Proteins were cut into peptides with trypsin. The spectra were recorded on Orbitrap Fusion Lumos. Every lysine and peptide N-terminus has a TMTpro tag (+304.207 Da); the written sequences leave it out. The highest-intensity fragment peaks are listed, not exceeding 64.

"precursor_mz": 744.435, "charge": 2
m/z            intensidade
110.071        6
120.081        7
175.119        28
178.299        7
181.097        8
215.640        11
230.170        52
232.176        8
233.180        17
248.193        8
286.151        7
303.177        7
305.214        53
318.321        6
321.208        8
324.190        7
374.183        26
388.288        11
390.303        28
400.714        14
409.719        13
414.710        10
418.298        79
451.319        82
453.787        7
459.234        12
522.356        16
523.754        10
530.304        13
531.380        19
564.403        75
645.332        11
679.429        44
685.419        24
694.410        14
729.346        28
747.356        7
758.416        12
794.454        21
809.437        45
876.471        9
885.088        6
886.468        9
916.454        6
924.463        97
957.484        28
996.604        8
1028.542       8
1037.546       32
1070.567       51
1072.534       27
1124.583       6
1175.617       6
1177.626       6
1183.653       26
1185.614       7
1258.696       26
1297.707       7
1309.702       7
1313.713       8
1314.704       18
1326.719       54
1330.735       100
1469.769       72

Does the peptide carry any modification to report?
Yes, the following: dioxidation on M3.

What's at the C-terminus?
K, that is, lysine.

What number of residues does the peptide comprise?
7 residues long.

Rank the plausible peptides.
LLM[Dioxidation]DDLK
Confidence in the match: 0.90
Runners-up: -

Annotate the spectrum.
- tag ion, 305.214
- a(1)+, 390.303
- b(1)+, 418.298
- y(1)+, 451.319
- b(2)+, 531.380
- y(2)+, 564.403
- y(3)+, 679.429
- b(3)+, 694.410
- y(4)+, 794.454
- b(4)+, 809.437
- b(5)+, 924.463
- y(5)+, 957.484
- b(6)+, 1037.546
- y(6)+, 1070.567

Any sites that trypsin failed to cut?
None were missed.

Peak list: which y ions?
y1, y2, y3, y4, y5 and y6.

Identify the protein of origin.
Long-chain-fatty-acid--CoA ligase 1 (Acsl1, P41216), residues 351 to 357.

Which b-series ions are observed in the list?
b1, b2, b3, b4, b5 and b6.